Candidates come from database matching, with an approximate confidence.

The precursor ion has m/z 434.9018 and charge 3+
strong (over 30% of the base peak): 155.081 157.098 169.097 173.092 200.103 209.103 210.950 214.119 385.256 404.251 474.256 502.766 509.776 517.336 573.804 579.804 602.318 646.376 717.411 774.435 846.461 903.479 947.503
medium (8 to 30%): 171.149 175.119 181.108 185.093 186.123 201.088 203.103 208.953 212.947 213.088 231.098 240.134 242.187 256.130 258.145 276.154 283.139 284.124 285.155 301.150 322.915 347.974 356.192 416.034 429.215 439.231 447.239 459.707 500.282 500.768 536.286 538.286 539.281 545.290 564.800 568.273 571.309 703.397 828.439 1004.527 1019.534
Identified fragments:
internal AT-H2O	155.08
b1	157.10
internal AT	173.09
a2	186.12
internal GAA	200.10
internal EA	201.09
internal TE-CO	203.10
internal TE-H2O	213.09
b2	214.12
internal TE	231.10
internal LK	242.19
y2-H2O	258.15
y2	276.15
b3	285.16
internal GAAT	301.15
b4	356.19
y3	404.25
b5-H2O	439.23
y8²⁺	474.26
y9-H2O²⁺	500.77
y9²⁺	509.78
y4	517.34
y10-H2O²⁺	536.29
y10²⁺	545.29
y11-H2O²⁺	564.80
b6-H2O	568.27
y11²⁺	573.80
y5	646.38
y6	717.41
y7-H2O	828.44
y7	846.46
y8	947.50
Top hit: (+57.02)-VGAATEAELKEK (0.80)

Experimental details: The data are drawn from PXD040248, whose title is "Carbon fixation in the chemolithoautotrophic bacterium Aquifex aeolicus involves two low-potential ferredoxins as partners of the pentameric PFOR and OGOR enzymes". The sample was sourced from Aquifex aeolicus. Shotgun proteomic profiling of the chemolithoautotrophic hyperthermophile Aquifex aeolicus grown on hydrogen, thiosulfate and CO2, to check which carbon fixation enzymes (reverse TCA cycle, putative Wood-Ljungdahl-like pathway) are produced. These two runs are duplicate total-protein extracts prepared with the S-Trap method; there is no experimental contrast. Sample details: strain: VF5; material: cells; medium: SME mineral medium with H2/CO2 and thiosulfate; time: late exponential phase; extract: soluble fraction. Proteolytic enzyme: trypsin. Mass spectrometer Q Exactive, fragmentation HCD.